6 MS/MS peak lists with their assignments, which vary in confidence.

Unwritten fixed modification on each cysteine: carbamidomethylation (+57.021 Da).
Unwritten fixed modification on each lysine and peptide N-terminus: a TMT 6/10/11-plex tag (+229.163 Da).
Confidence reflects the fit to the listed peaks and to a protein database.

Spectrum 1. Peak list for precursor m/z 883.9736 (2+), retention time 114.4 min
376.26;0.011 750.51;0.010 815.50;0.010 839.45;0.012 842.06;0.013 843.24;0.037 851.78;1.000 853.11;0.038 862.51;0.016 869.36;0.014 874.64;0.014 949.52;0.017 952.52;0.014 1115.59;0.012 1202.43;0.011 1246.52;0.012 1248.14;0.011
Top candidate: YGNFQLYQM[Oxidation]K picked at isotope +1 - fairly confident
Annotation: 376.26 y1, 839.45 b5, 952.52 b6, 1115.59 b7

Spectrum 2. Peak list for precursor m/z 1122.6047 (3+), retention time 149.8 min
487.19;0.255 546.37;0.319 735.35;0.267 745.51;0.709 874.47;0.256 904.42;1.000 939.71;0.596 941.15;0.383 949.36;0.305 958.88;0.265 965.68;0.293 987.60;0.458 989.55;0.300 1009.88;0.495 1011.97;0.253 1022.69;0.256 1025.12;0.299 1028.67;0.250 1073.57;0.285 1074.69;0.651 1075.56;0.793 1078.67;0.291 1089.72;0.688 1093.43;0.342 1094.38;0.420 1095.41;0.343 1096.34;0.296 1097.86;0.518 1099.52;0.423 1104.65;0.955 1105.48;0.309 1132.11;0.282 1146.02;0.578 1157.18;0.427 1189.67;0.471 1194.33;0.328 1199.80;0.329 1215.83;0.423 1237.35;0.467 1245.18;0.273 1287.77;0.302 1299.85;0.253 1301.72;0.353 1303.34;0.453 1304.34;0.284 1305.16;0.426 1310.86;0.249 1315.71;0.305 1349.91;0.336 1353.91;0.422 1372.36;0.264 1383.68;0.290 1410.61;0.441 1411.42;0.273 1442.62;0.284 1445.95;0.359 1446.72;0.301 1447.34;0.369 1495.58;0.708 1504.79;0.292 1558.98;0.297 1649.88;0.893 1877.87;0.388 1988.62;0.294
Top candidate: QDFDEDDILKELEELSLEAQGIK picked at isotope +1 - confident
Annotation: 546.37 y3, 745.51 y5, 874.47 y6, 987.60 y7, 1074.69 y8, 1445.95 y11, 1558.98 y12, 1315.71 y19 2+, 1504.79 y22 2+, 735.35 b4, 1094.38 b7, 904.42 b11 2+, 1025.12 b13 2+, 1089.72 b14 2+, 1146.02 b15 2+, 1189.67 b16 2+, 1310.86 b18 2+, 1410.61 b20 2+, 1495.58 b22 2+, 1299.85 y10-NH3, 1095.41 b7 M+1

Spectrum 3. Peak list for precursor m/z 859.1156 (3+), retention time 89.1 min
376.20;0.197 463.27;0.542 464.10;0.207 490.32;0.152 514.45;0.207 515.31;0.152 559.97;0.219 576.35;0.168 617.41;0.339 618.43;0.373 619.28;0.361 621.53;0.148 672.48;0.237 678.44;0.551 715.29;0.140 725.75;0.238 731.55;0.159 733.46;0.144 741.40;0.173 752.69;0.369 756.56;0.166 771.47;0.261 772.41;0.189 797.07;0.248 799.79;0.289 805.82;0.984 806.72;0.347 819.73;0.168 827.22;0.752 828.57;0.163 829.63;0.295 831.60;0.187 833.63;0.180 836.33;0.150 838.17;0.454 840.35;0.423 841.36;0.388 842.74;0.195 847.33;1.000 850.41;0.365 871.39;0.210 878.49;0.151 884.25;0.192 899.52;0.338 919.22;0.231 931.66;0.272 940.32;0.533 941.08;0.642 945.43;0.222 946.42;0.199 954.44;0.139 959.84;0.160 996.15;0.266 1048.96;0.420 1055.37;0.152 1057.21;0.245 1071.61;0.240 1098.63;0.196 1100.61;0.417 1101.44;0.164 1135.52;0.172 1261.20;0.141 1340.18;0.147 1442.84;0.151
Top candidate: NAVASVQN[Deamidated]GPGGGPSSSSIGSASK - fairly confident
Annotation: 376.20 y1, 463.27 y2, 621.53 y4, 678.44 y5, 878.49 y7, 752.69 y15 2+, 996.15 y20 2+, 514.45 b3, 672.48 b5, 771.47 b6, 899.52 b7, 1071.61 b9, 805.82 b16 2+, 1057.21 b22 2+, 1100.61 b23 2+, 797.07 b16-H2O 2+, 840.35 b17-H2O 2+, 464.10 y2 M+1

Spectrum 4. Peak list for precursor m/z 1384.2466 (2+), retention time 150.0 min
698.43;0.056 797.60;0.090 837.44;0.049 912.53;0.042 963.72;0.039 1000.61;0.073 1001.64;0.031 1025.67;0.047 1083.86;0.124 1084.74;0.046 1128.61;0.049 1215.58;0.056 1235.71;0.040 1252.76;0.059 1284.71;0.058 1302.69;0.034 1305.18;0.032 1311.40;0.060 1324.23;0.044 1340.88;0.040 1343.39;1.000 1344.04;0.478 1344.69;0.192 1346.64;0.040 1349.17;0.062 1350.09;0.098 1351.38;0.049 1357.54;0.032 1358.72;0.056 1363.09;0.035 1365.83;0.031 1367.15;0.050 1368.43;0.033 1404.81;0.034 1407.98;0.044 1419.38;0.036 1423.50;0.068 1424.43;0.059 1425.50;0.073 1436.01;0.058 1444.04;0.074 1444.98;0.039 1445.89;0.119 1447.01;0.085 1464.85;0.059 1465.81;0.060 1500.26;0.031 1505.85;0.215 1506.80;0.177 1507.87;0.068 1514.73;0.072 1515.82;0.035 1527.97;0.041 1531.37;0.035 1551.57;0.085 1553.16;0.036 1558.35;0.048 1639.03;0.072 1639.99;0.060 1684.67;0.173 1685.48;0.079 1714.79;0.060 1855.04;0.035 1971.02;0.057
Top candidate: LFSFLYQSSPDQVIDVAPELLR picked at isotope +1 - fairly confident
Annotation: 698.43 y6, 797.60 y7, 912.53 y8, 1025.67 y9, 1252.76 y11, 1464.85 y13, 1551.57 y14, 1639.03 y15, 837.44 b5, 1000.61 b6, 1128.61 b7, 1215.58 b8, 1302.69 b9, 1514.73 b11, 1855.04 b14, 1235.71 y11-NH3, 1284.71 b9-H2O, 1001.64 b6 M+1, 1465.81 y13 M+1, 1515.82 b11 M+1, 1639.99 y15 M+1

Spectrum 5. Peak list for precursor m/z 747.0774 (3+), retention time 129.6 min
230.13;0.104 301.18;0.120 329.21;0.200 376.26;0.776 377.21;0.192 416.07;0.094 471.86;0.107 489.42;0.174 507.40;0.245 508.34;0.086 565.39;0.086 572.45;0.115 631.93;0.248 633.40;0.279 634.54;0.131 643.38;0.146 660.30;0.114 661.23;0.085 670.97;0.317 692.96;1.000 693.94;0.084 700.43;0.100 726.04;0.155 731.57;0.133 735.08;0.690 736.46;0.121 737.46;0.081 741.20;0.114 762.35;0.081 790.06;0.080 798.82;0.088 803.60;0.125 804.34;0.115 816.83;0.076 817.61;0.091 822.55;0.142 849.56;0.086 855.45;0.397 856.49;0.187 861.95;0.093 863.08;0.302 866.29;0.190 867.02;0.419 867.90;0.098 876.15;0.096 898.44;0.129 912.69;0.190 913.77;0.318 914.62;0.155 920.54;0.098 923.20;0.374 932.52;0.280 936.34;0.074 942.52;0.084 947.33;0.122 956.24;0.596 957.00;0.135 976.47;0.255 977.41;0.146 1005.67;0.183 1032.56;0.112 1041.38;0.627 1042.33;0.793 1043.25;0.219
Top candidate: VSVGAPDLSLEASEGSIK, carrying a sodium ion in place of a proton (+21.982 Da) at an undetermined site - fairly confident
Annotation: 376.26 y1, 489.42 y2, 633.40 y4, 762.35 y5, 849.56 y6, 920.54 y7, 692.96 y11 2+, 798.82 y13 2+, 863.08 y15 2+, 912.69 y16 2+, 956.24 y17 2+, 329.21 b1, 572.45 b4, 643.38 b5, 855.45 b7, 660.30 b11 2+, 876.15 b16 2+, 932.52 b17 2+, 790.06 y13-H2O 2+, 867.02 b16-H2O 2+, 301.18 a1, 377.21 y1 M+1, 634.54 y4 M+1, 856.49 b7 M+1

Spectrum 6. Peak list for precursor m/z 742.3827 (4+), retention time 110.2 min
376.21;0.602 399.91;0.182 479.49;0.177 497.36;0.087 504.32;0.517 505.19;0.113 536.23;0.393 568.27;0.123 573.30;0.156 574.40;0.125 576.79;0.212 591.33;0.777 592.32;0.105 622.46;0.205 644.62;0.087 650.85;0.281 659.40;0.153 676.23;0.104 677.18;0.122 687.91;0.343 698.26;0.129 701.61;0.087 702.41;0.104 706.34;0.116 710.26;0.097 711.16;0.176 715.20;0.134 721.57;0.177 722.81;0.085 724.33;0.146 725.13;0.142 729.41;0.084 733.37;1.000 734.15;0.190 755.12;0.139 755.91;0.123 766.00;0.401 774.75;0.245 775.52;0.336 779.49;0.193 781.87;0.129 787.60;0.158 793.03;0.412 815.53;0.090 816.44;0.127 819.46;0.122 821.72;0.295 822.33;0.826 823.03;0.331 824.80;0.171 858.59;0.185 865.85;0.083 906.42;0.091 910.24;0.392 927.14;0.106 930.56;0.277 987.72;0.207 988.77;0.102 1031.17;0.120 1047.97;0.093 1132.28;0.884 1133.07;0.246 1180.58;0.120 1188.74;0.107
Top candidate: RAELVCLNN[Deamidated]TEISENSSDLSQK - tentative or RAELVCLN[Deamidated]NTEISENSSDLSQK - tentative
Annotation (best match): 376.21 y1, 504.32 y2, 591.33 y3, 819.46 y5, 906.42 y6, 497.36 y7 2+, 399.91 b5 2+, 536.23 b7 2+, 650.85 b9 2+, 701.61 b10 2+, 766.00 b11 2+, 822.33 b12 2+, 865.85 b13 2+, 987.72 b15 2+, 1031.17 b16 2+, 1132.28 b18 2+, 1188.74 b19 2+, 573.30 y3-H2O, 568.27 b3-H2O, 930.56 b14 2+ or a6, 505.19 y2 M+1, 592.32 y3 M+1

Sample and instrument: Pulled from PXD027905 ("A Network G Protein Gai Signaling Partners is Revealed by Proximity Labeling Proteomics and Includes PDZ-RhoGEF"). Sample organism: Homo sapiens. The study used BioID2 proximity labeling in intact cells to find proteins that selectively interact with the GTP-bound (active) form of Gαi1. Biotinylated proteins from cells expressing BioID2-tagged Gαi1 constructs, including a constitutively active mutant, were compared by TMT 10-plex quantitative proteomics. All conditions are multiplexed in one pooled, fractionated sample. The peptides come from proteins digested with trypsin. The mass spectrometer used was Orbitrap Fusion, with CID as the fragmentation method. Fragments were measured at unit resolution, so match them within 0.5 m/z.